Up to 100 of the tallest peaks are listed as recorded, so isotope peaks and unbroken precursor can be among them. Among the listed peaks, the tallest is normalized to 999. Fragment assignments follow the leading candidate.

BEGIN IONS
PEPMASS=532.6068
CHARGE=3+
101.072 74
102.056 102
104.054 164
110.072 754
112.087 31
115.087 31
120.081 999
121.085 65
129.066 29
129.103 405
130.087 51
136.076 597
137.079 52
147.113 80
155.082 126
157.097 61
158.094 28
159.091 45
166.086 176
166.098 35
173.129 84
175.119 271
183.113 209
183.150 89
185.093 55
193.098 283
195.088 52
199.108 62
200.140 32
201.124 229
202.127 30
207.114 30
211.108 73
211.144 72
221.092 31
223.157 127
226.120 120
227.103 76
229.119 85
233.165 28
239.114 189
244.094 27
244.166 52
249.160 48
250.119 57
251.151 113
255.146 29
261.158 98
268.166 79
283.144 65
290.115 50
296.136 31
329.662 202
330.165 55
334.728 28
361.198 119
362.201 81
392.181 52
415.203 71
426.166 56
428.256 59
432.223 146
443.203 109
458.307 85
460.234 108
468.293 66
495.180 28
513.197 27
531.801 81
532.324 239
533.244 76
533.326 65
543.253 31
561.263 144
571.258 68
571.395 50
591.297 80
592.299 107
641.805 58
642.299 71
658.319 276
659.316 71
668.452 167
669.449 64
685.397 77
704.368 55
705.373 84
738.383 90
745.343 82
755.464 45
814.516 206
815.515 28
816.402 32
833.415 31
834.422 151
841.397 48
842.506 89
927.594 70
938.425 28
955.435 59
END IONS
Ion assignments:
y1 +K	147.11
y2 +N	261.16
y4 +GN	432.22
y5 +E	561.26
y6 +P	658.32
y6++	329.66
y7 +S	745.34
y11++	642.30
b2 +AK	200.14
b4 +LD	428.26
b6 +YF	738.38
y1-H2O	129.10
y1-NH3	130.09
y5-H2O	543.25
b2-NH3	183.11
int. LDY	392.18
int. DYF	426.17
immonium E	102.06
immonium F	120.08
immonium Y	136.08
immonium F 13C	121.09
immonium Y 13C	137.08
y6++ 13C	330.17
Leading candidate: AKLDYFLSPEGNNK
Estimated confidence: 0.99
Modified residues: none | Matched intensity: 36% | Cleavages seen: 10 of 13 | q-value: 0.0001 | Source protein: N-acetyltransferase domain-containing protein (NCU08390, Q7SD61) | Position in protein: 77-90 | Taxon: Neurospora crassa | Order not fixed by the main ion series: A1-K2, Y5-F6, G11-N12

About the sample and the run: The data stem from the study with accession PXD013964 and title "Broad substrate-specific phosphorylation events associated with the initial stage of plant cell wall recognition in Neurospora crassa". Species: Neurospora crassa. Recorded for this sample: strain: FGSC 2489; genotype: wild type; medium: Vogel's salts, pre-grown on 2% sucrose; treatment: D-xylose; dose: 2 mM; time: 2 minute. Digestion of the proteins employed trypsin. Instrument used: Q Exactive.